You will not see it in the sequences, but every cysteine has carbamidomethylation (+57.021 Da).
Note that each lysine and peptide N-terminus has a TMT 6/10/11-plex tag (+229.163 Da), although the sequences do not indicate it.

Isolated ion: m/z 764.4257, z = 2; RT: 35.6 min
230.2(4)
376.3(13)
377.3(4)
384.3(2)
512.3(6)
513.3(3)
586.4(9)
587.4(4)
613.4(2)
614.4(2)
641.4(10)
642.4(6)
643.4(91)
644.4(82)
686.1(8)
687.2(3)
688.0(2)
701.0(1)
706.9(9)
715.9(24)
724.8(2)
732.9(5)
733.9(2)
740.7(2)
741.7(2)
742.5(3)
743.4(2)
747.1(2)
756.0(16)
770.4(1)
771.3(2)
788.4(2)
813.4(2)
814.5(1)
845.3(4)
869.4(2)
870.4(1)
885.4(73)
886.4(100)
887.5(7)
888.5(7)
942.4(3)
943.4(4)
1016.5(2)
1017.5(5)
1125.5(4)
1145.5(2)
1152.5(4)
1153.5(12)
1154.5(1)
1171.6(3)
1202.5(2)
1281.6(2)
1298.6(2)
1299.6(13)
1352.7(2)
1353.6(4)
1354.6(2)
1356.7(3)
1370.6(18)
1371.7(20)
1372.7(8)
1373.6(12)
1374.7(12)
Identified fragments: 376.3 = y1 +K; 586.4 = y3 +PL; 643.4 = y4 +G; 1016.5 = y7 +EED; 384.3 = b2 +PG; 512.3 = b3 +Q; 641.4 = b4 +E; 770.4 = b5 +E; 885.4 = b6 +D; 942.4 = b7 +G; 1152.5 = b9 +PL; 869.4 = y6-H2O; 613.4 = a4; 742.5 = a5; 377.3 = y1 iso1; 513.3 = b3 iso1; 587.4 = y3 iso1
Proposed peptides:
1. PGQEEDGPLK 0.99
Molecular formula: C61[13C]8H112N14[15N]2O22 | Calculated monoisotopic mass: 1526.8346 Da | Precursor mass error: +1.5 ppm | Cleavages seen: 7 of 9 | Protein: Transcription initiation factor TFIID subunit 6 (TAF6, P49848) | Location: 170-179

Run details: The material is from Homo sapiens. Experimental condition: run type: fraction series; strain: Jurkat; material: cells; health: T-cell acute lymphoblastic leukemia cell line; time: 4 hours; tmt channels: vehicle (DMSO) x3, ALV1 1 µM, ALV2 1 µM; fraction: 6. Enzyme used for proteolysis: trypsin. Mass spectrometer Orbitrap Fusion Lumos, fragmentation CID. Fragment m/z values are accurate only to about 0.5.